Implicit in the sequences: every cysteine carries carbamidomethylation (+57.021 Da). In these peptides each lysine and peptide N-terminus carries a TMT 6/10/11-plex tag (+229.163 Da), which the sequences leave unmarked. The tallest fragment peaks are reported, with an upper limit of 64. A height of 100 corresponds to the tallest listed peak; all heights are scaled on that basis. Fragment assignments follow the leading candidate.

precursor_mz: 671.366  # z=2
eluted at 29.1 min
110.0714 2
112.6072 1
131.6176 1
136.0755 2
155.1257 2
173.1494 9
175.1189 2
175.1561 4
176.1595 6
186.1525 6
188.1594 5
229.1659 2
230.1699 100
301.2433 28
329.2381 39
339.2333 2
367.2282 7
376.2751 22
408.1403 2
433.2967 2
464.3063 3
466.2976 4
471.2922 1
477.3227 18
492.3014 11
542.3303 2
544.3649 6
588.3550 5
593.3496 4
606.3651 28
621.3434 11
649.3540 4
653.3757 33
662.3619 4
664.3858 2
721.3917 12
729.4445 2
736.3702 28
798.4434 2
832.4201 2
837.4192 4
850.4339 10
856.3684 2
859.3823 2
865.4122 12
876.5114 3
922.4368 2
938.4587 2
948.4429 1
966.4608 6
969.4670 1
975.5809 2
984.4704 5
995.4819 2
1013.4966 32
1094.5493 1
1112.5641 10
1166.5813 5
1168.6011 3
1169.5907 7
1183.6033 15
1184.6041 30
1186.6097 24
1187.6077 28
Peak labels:
  376.2751 y1 +K
  477.3227 y2 +T
  606.3651 y3 +E
  721.3917 y4 +D
  850.4339 y5 +E
  1013.4966 y6 +Y
  329.2381 b1 +V
  492.3014 b2 +Y
  621.3434 b3 +E
  736.3702 b4 +D
  865.4122 b5 +E
  966.4608 b6 +T
  588.3550 y3-H2O
  832.4201 y5-H2O
  995.4819 y6-H2O
  948.4429 b6-H2O
  301.2433 a1
  464.3063 a2
  593.3496 a3
  837.4192 a5
  938.4587 a6
  662.3619 prec-H2O++
  408.1403 YED internal
  136.0755 imm(Y)
  230.1699 tag ion
Likeliest peptide: VYEDETK (0.99)
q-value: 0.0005
Source protein: Paralemmin-1 (Palm, Q920Q0)
Taxon: Rattus norvegicus
Neutral mass: 1340.717 Da

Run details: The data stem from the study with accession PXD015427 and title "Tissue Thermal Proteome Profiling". Sample: Rattus norvegicus. The proteins were cleaved with trypsin. Instrument used: Q Exactive. Fragmentation used: HCD.